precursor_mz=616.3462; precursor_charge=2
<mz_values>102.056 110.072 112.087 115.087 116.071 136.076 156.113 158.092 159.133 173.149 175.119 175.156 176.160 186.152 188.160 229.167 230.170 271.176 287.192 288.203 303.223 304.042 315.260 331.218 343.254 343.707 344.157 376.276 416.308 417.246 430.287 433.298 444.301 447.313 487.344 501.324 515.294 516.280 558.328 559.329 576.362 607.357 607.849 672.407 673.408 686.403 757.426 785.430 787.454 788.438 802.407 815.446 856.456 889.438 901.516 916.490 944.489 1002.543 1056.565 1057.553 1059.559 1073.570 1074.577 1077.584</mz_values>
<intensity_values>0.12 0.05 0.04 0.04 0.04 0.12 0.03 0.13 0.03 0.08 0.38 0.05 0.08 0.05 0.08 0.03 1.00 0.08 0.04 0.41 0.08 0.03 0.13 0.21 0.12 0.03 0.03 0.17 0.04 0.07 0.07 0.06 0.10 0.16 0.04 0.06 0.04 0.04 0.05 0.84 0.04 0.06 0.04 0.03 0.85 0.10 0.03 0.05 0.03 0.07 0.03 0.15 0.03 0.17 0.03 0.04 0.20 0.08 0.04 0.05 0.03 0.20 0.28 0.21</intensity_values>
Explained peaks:
175.119,y1
288.203,y2
417.246,y3
802.407,y7
889.438,y8
343.254,b1
430.287,b2
501.324,b3
686.403,b5
815.446,b6
944.489,b7
158.092,y1-NH3
271.176,y2-NH3
315.260,a1
787.454,a6
916.490,a7
344.157,internal SANA
102.056,immonium E
112.087,immonium R-NH3
230.170,tag ion
ID: [+229.1629]-ISANAEELR (confident)
Elemental formula: C49[13C]4H91N14[15N]O18; Calculated monoisotopic mass: 1230.6771 Da; Precursor error: +0.6 ppm; Backbone bonds with an ion: 7 of 8; Taxon: Canis lupus; Precursor neutral mass: 1230.678 Da
Likely co-fragmented peptide: [+229.1629]-TLDPEAK[+229.1629] (2+), giving y1 376.276, b2 444.301, y2 447.313, b3 559.329, y4 673.408, y5 788.438, b6 856.456, y6 901.516

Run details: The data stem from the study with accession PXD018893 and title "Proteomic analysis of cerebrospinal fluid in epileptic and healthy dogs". The sample was sourced from Canis lupus familiaris. Conditions of this sample: material: cerebrospinal fluid. Digestion of the proteins employed trypsin. Acquisition was done on Q Exactive Plus.